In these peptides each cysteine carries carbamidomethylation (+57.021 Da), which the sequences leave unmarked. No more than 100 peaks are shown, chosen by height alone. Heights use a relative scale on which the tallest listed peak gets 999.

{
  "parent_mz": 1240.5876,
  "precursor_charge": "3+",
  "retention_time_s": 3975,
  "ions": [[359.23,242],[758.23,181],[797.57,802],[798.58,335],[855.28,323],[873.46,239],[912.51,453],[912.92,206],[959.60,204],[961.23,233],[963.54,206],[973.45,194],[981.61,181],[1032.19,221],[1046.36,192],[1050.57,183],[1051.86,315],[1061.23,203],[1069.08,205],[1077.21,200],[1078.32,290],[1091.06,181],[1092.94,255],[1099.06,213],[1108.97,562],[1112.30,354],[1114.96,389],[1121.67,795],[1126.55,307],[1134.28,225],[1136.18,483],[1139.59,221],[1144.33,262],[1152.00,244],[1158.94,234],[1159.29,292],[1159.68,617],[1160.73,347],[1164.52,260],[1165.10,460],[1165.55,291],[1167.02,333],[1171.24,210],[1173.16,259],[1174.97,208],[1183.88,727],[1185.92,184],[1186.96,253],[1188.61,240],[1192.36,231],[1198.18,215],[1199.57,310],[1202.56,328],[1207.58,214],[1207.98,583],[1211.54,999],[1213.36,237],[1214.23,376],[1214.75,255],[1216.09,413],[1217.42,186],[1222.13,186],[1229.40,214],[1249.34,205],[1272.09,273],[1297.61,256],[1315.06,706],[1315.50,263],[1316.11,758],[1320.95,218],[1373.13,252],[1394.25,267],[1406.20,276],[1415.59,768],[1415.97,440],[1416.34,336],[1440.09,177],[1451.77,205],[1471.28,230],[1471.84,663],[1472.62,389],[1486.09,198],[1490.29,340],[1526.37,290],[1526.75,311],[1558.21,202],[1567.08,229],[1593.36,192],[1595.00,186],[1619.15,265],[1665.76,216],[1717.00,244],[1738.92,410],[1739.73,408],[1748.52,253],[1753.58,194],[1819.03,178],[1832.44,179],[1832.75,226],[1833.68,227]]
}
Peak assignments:
y7: 797.57
y8 +D: 912.51
y10 +DV: 1126.55
y24²⁺: 1171.24
y25²⁺ +G: 1199.57
y27²⁺ +SG: 1272.09
y28²⁺ +S: 1315.06
y30²⁺ +SI: 1415.59
y31²⁺ +L: 1471.84
y31³⁺: 981.61
y34³⁺ +FN(deam)E: 1112.30
b28²⁺: 1297.61
b33²⁺: 1567.08
b36²⁺ +NTK: 1738.92
b8-H2O: 873.46
b26-H2O²⁺: 1188.61
b33-H2O²⁺: 1558.21
b35-H2O²⁺: 1665.76
a4: 359.23
y7+i: 798.58
Matches:
#1 LESGFN(deam)ELSISSGGGGGYGSGSGFGMISDVDPINTKPK: tentative
#2 LESGFNELSISSGGGGGYGSGSGFGMISDVDPINTKPK as its M+1 isotope: doubtful
A deamidated peptide is hard to tell from a heavier isotope of the unmodified one.

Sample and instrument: Sample from Arabidopsis thaliana. Sample details: strain: Col-0; material: seedlings; time: 12 days growth; extract: Strep-Tactin affinity purification of TST-AGO1 complexes. Peptides were produced with trypsin as the protease. Fragment spectra were generated by CID and measured on Orbitrap Fusion. MS2 resolution: low (0.5 m/z tolerance).